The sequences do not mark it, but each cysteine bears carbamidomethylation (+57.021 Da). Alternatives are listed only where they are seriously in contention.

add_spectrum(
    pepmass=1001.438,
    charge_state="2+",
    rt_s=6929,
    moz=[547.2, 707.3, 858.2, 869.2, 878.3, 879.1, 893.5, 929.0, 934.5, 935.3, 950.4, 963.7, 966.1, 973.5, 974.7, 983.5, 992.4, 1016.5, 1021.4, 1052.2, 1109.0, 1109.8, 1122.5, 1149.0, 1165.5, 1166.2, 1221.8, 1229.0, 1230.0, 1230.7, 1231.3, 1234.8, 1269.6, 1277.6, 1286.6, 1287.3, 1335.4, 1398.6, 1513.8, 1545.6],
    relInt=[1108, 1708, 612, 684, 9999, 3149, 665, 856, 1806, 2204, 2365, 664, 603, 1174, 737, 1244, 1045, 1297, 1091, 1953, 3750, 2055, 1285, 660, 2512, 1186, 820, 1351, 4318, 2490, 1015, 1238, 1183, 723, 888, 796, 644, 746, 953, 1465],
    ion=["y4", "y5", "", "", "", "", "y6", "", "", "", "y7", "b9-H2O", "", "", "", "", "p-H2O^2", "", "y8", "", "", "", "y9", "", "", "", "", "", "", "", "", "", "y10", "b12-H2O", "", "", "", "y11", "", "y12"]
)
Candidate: QGATVFEFTAGWCPDCR - 0.90
Modifications: only the fixed ones
Chemical formula: C87H124N24O27S2
Calculated mass: 2000.8509 Da
Matched intensity: 22%
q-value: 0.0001
From protein: Thioredoxin homolog (NWMN_1637, A0A0H3K931)
Species: Staphylococcus aureus
Order taken from the database: Q1-V5, P14-R17

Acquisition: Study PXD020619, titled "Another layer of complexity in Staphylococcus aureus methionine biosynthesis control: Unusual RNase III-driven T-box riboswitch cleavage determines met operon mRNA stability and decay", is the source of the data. The biological material was derived from Staphylococcus aureus subsp. aureus str. Newman. Conditions of this sample: strain: Newman; material: cells; medium: chemically defined medium without methionine; treatment: methionine addition after methionine deprivation; dose: 10 mM methionine; time: 240 min after methionine addition; method: Orbitrap Elite, label-free. Cleaved with trypsin. Fragmentation was carried out by CID. The fragment scans are low resolution (about ±0.5 m/z).